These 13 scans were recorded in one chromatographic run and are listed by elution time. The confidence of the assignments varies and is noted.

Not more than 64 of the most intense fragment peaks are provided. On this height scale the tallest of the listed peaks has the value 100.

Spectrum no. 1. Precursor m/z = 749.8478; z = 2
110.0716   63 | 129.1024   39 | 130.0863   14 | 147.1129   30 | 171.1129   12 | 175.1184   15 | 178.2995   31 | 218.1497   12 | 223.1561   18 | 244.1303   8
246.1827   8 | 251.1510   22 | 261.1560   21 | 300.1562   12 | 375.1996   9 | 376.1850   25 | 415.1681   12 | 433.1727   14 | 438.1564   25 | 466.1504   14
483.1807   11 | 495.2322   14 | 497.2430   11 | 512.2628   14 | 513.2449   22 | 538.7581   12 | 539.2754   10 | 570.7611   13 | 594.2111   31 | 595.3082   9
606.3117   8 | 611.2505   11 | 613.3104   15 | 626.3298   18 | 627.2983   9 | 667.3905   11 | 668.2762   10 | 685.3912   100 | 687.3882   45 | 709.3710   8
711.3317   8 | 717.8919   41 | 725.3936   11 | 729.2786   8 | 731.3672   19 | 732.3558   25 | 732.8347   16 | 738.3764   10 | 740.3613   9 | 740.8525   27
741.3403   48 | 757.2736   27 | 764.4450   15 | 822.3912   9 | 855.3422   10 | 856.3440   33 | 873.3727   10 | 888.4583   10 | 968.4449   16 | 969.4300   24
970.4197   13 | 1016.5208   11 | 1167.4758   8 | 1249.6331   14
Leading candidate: QGC(+57.02)HQYVIHN(+0.98)NK, 0.95
Assigned peaks:
imm H: 110.07
y1-H2O: 129.10
y1-NH3: 130.09
y1: 147.11
int. IH-CO: 223.16
y2-NH3: 244.13
int. IH: 251.15
y2: 261.16
y3: 376.19
b4-NH3: 466.15
b4: 483.18
y4-H2O: 495.23
y4: 513.24
b5-NH3: 594.21
y5: 626.33
b11-NH3^2: 668.28
y6: 725.39
precursor-H2O^2: 740.85
precursor-NH3^2: 741.34
b6-NH3: 757.27
b7-NH3: 856.34
b7: 873.37
y7: 888.46
b8-H2O: 968.44
b8-NH3: 969.43
y8: 1016.52

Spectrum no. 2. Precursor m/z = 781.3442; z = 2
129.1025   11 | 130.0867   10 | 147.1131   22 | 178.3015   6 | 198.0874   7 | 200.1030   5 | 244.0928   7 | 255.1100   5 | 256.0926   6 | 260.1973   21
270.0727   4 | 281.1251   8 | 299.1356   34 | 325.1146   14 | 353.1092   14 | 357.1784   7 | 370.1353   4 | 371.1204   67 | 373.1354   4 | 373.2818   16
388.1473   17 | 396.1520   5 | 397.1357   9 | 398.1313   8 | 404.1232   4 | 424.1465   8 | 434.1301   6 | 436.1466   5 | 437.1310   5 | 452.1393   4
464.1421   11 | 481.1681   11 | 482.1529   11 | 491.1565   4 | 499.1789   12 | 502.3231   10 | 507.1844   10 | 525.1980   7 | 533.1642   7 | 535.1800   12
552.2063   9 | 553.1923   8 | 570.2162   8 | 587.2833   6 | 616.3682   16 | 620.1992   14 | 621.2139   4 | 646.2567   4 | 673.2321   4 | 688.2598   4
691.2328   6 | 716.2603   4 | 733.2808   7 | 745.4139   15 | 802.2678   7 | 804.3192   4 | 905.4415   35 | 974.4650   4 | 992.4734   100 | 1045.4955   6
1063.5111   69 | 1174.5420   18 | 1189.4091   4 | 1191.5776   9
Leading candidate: TNGDQ(-17.03)ASC(+57.02)ENELLK, 0.55; or TN(-17.03)GDQASC(+57.02)ENELLK, 0.15
Assigned peaks under the best match:
y1-H2O: 129.10
y1-NH3: 130.09
y1: 147.11
b2-H2O: 198.09
int. EN: 244.09
b3-H2O: 255.11
b3-NH3: 256.09
y2: 260.20
int. NEL: 357.18
b4-H2O: 370.14
b4-NH3: 371.12
int. ENE: 373.14
y3: 373.28
b4: 388.15
int. NGDQ(-17.03): 398.13
int. C(+57.02)EN: 404.12
b5-H2O: 481.17
b5-NH3: 482.15
int. SC(+57.02)EN: 491.16
b5: 499.18
y4: 502.32
int. C(+57.02)ENE: 533.16
b6-H2O: 552.21
b6-NH3: 553.19
b6: 570.22
y5: 616.37
y6: 745.41
y7: 905.44
y8-H2O: 974.47
y8: 992.47
y9-H2O: 1045.50
y9: 1063.51
y10: 1174.54
b11: 1189.41

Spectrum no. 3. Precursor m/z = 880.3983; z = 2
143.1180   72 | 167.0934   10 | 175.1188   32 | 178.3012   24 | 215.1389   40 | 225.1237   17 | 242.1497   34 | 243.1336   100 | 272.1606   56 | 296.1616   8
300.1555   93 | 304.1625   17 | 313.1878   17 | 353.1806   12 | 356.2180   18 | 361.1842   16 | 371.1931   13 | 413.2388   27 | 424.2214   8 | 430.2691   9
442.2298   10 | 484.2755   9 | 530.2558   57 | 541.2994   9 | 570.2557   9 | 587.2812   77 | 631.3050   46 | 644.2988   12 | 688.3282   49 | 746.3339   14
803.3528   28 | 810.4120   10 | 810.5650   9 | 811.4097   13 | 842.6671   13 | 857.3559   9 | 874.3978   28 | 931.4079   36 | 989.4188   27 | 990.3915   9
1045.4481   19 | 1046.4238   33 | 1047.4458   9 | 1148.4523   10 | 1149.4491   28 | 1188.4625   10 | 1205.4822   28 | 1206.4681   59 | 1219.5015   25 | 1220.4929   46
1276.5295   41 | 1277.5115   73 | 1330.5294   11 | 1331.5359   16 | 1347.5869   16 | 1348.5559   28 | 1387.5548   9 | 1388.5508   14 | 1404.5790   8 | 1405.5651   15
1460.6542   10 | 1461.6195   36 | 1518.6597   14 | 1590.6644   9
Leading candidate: IELQAC(+57.02)NQD(+57.02)TPEER, 0.40; or IELQAC(+57.02)NQDTPEE(+57.02)R, 0.15; or IELQAC(+57.02)NQDTPE(+57.02)ER, 0.15
Assigned peaks under the best match:
y1: 175.12
a2: 215.14
b2-H2O: 225.12
b2: 243.13
y2: 304.16
int. LQA: 313.19
int. ELQ-H2O: 353.18
b3: 356.22
int. ELQ: 371.19
int. ELQA: 442.23
b4: 484.28
y4: 530.26
y5: 631.31
y6: 803.35
y7: 931.41
y8: 1045.45
y9-NH3: 1188.46
y9: 1205.48
y10: 1276.53
y11-NH3: 1387.55
y11-NH3 isotope: 1388.55
y11: 1404.58

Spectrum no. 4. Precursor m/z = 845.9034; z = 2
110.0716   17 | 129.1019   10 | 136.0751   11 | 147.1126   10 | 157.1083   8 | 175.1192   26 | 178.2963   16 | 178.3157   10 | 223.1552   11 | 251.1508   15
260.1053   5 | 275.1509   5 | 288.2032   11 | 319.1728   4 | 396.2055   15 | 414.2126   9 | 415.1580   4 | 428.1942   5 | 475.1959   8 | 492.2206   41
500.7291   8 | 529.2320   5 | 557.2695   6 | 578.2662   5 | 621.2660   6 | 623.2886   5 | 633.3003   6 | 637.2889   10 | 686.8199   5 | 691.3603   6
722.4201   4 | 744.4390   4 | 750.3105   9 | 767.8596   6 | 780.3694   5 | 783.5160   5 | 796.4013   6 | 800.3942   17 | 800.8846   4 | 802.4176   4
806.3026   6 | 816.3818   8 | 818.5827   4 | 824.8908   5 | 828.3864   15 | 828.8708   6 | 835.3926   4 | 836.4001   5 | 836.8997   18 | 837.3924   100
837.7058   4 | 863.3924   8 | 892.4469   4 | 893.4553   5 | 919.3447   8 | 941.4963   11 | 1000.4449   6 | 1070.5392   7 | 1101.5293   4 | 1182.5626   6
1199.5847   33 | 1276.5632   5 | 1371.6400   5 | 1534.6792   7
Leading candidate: no reliable match

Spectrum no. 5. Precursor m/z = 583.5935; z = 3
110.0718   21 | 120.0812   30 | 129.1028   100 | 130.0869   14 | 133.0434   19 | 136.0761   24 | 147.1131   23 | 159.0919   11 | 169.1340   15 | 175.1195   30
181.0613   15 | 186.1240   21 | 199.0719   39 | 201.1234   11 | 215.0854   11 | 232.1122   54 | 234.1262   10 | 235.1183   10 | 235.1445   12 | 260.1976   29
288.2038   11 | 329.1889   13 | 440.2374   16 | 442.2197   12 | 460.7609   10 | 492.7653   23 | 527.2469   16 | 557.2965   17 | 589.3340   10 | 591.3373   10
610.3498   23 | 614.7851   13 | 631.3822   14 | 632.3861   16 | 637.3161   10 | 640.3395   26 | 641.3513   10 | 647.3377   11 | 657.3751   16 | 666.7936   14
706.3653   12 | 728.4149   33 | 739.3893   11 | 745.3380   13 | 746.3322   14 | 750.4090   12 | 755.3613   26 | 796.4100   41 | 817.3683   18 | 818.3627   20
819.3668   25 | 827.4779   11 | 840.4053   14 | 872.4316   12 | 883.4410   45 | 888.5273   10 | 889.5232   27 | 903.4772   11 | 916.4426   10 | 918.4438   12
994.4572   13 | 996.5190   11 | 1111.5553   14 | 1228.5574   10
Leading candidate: C(+57.02)VNFSFC(+57.02)QDLHH(+57.02)K, 0.35; or C(+57.02)VNFSFC(+57.02)QDLH(+57.02)HK, 0.35
Assigned peaks under the best match:
imm H: 110.07
imm F: 120.08
y1-H2O: 129.10
y1-NH3: 130.09
a1: 133.04
y1: 147.11
a2: 232.11
y4: 591.34
y9^2: 614.79
y5: 706.37
y11^2: 745.34
y7: 994.46
y9: 1228.56

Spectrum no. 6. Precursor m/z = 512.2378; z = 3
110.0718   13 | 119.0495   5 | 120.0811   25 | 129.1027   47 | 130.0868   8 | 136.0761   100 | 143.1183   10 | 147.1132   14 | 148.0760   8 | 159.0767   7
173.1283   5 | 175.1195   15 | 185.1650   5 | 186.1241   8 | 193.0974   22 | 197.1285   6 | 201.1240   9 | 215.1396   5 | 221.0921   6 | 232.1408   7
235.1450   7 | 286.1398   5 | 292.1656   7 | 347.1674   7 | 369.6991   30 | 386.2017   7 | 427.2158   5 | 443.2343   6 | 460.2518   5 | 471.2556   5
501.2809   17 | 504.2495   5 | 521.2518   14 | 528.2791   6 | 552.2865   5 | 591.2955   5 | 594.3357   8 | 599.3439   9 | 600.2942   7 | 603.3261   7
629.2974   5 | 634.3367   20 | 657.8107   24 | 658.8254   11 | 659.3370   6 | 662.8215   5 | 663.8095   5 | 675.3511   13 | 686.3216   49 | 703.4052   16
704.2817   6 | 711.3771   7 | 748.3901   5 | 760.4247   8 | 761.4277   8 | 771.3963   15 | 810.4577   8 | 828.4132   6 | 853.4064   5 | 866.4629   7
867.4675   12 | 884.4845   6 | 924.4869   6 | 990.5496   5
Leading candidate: YGDEE(+57.02)LHLC(+57.02)VSR, 0.30; or YGDE(+57.02)ELHLC(+57.02)VSR, 0.30; or YGD(+57.02)EELHLC(+57.02)VSR, 0.10
Assigned peaks under the best match:
imm H: 110.07
imm Y: 136.08
y1: 175.12
a2: 193.10
b2: 221.09
y6^2: 386.20
y4: 521.25
y9-H2O^2: 591.30
y9^2: 600.29
y5: 634.34
y10^2: 657.81
y11^2: 686.32
y6: 771.40
y7-H2O: 866.46
y7: 884.48

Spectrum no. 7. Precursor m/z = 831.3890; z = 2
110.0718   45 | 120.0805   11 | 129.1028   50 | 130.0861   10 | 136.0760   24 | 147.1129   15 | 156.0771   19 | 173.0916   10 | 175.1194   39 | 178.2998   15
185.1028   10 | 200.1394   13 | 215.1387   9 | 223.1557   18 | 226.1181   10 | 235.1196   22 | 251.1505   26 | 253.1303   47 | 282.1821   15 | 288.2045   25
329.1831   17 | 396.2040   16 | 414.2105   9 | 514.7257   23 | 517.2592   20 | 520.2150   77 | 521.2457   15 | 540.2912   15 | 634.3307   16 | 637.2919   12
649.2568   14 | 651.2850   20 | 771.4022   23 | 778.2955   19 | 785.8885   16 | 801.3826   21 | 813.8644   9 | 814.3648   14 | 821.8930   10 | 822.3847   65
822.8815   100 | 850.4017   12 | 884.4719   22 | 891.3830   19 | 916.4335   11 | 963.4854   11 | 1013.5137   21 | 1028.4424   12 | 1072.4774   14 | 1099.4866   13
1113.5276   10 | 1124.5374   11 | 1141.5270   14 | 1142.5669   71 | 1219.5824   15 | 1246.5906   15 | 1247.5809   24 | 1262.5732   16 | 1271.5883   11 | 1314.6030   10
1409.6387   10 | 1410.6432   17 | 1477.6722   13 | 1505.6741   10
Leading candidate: (+27.99)-RYGDEELHLC(+57.02)VSR, 0.85
Assigned peaks:
imm H: 110.07
imm Y: 136.08
y1: 175.12
b1: 185.10
int. LH-CO: 223.16
int. LH: 251.15
b8^2: 514.73
b4: 520.22
y4: 521.25
y5: 634.33
b5: 649.26
b10^2: 651.29
y6: 771.40
b6: 778.30
precursor-H2O^2: 822.38
precursor-NH3^2: 822.88
y7: 884.47
b7: 891.38
y8: 1013.51
b8: 1028.44
a9: 1113.53
y9-H2O: 1124.54
b9: 1141.53
y9: 1142.57
y11: 1314.60
y12: 1477.67

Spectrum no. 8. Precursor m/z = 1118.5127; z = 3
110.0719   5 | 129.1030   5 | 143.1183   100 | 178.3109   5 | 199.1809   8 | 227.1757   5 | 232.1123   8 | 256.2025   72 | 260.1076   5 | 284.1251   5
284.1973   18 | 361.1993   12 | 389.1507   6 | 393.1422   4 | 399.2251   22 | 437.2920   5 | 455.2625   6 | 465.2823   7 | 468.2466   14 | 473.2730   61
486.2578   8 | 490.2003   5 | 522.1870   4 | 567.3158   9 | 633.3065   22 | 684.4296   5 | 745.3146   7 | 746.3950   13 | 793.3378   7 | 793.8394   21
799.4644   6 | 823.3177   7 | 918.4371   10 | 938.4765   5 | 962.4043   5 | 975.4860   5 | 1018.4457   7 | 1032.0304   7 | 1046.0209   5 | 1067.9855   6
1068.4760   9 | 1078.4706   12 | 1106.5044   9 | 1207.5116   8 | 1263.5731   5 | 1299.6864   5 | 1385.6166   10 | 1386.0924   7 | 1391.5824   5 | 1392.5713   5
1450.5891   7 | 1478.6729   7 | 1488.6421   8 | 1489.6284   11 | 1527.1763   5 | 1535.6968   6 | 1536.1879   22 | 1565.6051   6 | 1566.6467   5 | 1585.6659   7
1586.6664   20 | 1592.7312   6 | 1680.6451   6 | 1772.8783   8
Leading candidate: (+57.02)-ILDSVEDNYIVLNKDDNEEC(+57.02)GDIC(+57.02)PGTAK, 0.60; or ILD(+57.02)SVEDNYIVLNKDDNEEC(+57.02)GDIC(+57.02)PGTAK, 0.10
Assigned peaks under the best match:
y1-H2O: 129.10
a1: 143.12
a2: 256.20
b2: 284.20
int. DIC(+57.02): 389.15
int. DNY: 393.14
b3: 399.23
y5-H2O: 455.26
b4-H2O: 468.25
y5: 473.27
b4: 486.26
int. EDNY: 522.19
b5-H2O: 567.32
y6: 633.31
y7: 746.40
y9: 918.44
y18^2: 1018.45
y19^2: 1067.99
y10: 1078.47
b9: 1106.50
y11: 1207.51
y13: 1450.59
y27-NH3^2: 1527.18
y27^2: 1535.70
y14: 1565.61
y15: 1680.65

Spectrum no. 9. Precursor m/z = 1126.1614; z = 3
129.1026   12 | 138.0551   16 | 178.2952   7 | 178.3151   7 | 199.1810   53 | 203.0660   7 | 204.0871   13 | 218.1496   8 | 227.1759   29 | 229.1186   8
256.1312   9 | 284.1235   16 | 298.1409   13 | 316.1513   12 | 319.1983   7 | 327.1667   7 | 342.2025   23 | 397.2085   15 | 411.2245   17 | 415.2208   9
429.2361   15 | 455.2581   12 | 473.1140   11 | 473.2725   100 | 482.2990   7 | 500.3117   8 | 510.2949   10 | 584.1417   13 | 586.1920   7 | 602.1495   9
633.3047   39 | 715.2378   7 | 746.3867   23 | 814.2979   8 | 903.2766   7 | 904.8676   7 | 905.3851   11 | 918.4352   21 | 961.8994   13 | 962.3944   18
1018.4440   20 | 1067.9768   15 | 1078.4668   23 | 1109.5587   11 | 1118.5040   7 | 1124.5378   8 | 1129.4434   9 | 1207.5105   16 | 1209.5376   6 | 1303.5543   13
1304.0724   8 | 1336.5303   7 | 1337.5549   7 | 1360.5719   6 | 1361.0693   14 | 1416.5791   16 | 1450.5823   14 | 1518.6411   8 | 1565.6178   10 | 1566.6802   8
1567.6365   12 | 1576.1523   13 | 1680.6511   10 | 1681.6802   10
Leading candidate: ILDSVEDNY(+79.97)IVLNKDDNEEC(+57.02)GDIC(+57.02)PGTAK, 0.90
Assigned peaks:
y1-H2O: 129.10
a2: 199.18
int. DS: 203.07
y2: 218.15
b2: 227.18
int. LD: 229.12
int. PGT: 256.13
int. LDS-H2O: 298.14
int. LDS: 316.15
y3: 319.20
int. PGTA: 327.17
b3: 342.20
b4-H2O: 411.22
int. LDSV: 415.22
b4: 429.24
y5-H2O: 455.26
y5: 473.27
b5-H2O: 510.29
int. DNY(+79.97)I: 586.19
int. EDNY(+79.97): 602.15
y6: 633.30
y7: 746.39
y16^2: 904.87
y9: 918.44
y17^2: 961.90
y17^2 isotope: 962.39
y18^2: 1018.44
y19^2: 1067.98
y10: 1078.47
b9: 1129.44
y11: 1207.51
y23^2: 1360.57
y23^2 isotope: 1361.07
y24-NH3^2: 1416.58
y13: 1450.58
y14: 1565.62
y15: 1680.65

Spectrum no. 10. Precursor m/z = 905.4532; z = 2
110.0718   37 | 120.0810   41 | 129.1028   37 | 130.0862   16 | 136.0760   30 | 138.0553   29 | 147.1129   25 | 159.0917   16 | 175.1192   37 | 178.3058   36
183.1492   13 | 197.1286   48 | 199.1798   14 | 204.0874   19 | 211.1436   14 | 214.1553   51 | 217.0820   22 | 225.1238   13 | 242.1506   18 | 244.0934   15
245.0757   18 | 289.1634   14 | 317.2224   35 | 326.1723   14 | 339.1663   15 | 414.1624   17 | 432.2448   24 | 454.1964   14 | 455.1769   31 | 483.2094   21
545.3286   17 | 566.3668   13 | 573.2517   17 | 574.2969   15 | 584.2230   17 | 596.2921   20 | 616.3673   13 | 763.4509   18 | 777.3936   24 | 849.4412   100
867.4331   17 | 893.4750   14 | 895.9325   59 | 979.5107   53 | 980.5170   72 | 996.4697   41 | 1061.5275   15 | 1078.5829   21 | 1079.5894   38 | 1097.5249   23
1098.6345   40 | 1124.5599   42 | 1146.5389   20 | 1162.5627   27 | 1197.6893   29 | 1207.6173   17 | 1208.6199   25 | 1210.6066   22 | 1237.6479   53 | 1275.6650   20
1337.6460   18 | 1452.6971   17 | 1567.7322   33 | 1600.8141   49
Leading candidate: no peptide assigned

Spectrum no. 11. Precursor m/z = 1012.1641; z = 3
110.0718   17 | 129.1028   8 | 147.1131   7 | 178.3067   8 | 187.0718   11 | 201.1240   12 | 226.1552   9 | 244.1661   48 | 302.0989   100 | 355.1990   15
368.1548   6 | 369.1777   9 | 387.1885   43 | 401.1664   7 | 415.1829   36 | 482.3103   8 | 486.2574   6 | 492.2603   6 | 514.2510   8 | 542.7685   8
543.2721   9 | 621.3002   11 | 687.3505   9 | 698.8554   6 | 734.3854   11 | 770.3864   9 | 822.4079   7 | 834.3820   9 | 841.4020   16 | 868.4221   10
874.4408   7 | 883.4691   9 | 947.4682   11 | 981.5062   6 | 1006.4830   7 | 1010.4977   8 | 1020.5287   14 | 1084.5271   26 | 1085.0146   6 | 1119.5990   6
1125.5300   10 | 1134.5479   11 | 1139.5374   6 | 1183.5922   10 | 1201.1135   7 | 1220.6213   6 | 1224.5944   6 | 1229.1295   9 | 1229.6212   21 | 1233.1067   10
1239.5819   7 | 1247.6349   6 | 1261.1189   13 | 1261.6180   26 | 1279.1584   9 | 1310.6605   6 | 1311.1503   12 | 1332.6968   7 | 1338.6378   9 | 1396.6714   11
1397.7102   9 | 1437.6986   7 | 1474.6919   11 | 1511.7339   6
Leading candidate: ADDIVGPVTHEIFEN(+0.98)NVVHLM(+15.99)WQEPK, 0.70; or ADDIVGPVTHEIFENN(+0.98)VVHLM(+15.99)WQEPK, 0.25
Assigned peaks under the best match:
imm H: 110.07
y1-H2O: 129.10
y1: 147.11
b2: 187.07
int. VT: 201.12
y2-H2O: 226.16
y2: 244.17
b3: 302.10
y3-H2O: 355.20
int. THE: 368.15
a4: 387.19
b4: 415.18
a5: 486.26
b5: 514.25
y8^2: 542.77
y8^2 isotope: 543.27
y5: 687.35
y11^2: 698.86
y6-CH4SO: 770.39
y6: 834.38
y7-CH4SO: 883.47
y7: 947.47
precursor-NH3^3: 1006.48
y8-CH4SO: 1020.53
y8: 1084.53
y9-CH4SO: 1119.60
y18-H2O^2: 1125.53
b11: 1134.55
y9: 1183.59
b12-H2O: 1229.62
b12: 1247.63
y21^2: 1261.12
y21^2 isotope: 1261.62
y22^2: 1310.66
y12: 1511.73

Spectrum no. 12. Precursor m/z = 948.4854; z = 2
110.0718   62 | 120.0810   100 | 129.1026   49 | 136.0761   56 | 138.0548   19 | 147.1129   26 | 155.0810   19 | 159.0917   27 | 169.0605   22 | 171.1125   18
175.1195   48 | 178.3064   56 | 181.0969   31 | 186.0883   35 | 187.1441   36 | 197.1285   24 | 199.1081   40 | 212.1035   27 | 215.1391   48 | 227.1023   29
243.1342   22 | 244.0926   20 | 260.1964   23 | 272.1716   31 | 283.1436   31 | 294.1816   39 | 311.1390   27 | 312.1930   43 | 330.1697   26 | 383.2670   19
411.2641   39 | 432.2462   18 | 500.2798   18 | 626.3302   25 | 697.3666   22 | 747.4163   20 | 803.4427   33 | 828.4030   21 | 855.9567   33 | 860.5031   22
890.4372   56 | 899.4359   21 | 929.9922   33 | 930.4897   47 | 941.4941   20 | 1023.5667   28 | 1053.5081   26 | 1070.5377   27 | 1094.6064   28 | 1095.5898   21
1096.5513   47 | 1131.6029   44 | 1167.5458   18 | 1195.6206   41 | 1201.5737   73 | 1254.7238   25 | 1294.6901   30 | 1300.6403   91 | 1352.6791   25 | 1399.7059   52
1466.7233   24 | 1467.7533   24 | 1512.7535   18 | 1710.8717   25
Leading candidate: GQPTLVVMELMAH(+57.02)GDLK, 0.35
Assigned peaks:
imm H: 110.07
y1-H2O: 129.10
y1: 147.11
b2-NH3: 169.06
b2: 186.09
y2: 260.20
b3: 283.14
int. PTL-H2O: 294.18
int. PTL: 312.19
int. PTLV: 411.26
y4: 432.25
y5: 626.33
y6: 697.37
y7: 828.40
y15^2: 855.96
y8: 941.49
y9-NH3: 1053.51
y9: 1070.54
y10: 1201.57
y11: 1300.64
y12: 1399.71
y15: 1710.87

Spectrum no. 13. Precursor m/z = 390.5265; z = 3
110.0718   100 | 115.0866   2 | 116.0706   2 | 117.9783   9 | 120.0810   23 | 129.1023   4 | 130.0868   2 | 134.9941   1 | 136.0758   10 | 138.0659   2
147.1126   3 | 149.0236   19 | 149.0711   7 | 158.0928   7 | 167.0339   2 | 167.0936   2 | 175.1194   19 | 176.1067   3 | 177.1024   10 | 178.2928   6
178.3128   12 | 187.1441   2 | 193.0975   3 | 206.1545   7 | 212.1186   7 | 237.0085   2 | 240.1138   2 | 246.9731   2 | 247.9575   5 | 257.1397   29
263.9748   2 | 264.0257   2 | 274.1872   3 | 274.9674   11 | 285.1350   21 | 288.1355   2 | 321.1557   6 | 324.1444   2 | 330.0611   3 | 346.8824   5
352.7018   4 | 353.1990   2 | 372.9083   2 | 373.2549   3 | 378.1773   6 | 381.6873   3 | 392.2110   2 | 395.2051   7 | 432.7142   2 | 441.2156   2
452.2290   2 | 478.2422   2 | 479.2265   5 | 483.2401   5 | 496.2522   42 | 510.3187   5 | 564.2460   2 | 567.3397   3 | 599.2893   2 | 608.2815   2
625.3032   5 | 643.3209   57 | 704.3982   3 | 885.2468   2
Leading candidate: GFTC(+57.02)H(+57.02)HVVR, 0.50; or GFTC(+57.02)HH(+57.02)VVR, 0.20
Assigned peaks under the best match:
imm H: 110.07
imm F: 120.08
y1-NH3: 158.09
y1: 175.12
a2: 177.10
y2: 274.19
b3-H2O: 288.14
y5^2: 352.70
y3: 373.25
y6^2: 432.71
y7^2: 483.24
y4: 510.32
y5: 704.40

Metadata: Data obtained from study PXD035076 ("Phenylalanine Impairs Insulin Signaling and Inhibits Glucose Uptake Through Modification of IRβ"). The origin of the sample is Homo sapiens. The study asks whether phenylalanine impairs insulin signalling by modifying the insulin receptor. FLAG-tagged insulin receptor was expressed in HepG2 cells grown without or with methyl-phenylalanine, immunoprecipitated and analysed by LC-MS/MS to detect phenylalanylation of lysine 1057/1079 of the receptor beta chain. Sample conditions: strain: HepG2; material: cells; genotype: ectopic expression of FLAG-tagged insulin receptor; extract: anti-FLAG immunoprecipitation of insulin receptor, on-bead trypsin digest. Proteolysis was carried out with trypsin. For these measurements the instrument was Orbitrap Fusion Lumos and fragmentation was done by HCD.